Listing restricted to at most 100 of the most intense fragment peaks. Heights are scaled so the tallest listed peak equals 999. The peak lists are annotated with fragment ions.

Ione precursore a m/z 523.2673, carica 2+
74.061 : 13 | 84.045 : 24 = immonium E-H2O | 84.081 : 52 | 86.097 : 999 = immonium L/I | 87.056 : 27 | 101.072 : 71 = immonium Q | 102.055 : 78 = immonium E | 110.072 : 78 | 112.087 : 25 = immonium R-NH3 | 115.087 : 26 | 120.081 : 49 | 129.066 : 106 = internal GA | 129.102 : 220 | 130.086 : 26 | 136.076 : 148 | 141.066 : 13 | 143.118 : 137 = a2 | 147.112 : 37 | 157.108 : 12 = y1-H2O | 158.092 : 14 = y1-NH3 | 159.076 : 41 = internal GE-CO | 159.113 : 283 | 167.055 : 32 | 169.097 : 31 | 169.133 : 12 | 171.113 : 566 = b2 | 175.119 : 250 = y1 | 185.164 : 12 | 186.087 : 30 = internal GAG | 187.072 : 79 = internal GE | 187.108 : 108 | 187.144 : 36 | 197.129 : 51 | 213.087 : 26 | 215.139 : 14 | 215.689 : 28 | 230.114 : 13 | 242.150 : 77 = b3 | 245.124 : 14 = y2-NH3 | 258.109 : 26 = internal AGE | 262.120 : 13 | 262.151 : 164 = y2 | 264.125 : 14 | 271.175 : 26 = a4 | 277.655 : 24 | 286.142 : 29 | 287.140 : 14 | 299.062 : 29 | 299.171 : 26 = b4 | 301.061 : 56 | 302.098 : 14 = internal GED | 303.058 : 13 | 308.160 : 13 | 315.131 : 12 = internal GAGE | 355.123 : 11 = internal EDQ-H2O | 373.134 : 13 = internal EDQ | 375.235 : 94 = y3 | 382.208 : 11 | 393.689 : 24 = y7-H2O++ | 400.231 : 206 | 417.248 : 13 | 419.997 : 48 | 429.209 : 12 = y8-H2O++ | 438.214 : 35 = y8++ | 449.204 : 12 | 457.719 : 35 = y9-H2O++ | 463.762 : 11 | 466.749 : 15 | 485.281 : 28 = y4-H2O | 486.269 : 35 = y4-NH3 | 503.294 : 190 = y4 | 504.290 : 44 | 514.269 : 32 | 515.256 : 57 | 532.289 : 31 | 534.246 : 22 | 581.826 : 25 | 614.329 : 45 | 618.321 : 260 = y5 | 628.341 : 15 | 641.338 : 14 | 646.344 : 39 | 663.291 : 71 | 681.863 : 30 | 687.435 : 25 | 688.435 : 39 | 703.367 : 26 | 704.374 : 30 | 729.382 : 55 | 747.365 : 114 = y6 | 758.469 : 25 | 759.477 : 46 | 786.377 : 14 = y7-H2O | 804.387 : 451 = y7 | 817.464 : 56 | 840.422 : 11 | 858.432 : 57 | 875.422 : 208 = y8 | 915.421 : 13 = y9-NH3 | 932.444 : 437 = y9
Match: LGAGEDQLSR
Probability: 0.99
Calculated monoisotopic mass: 1044.5200 Da
Precursor error: +0.1 ppm
Intensity explained: 64%
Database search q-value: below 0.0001
Protein match: Integral membrane protein (FRAAL0036, Q0RUM0)
Residues: 98-107
Neutral mass: 1044.520 Da
Residues the ladder does not order: none

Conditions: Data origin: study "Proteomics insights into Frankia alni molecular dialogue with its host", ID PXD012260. Taxonomy: Frankia alni ACN14a. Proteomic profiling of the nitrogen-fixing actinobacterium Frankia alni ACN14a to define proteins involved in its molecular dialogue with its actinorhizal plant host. Conditions of this sample: strain: ACN14a. The digestion used trypsin. The mass spectrometer was Q Exactive.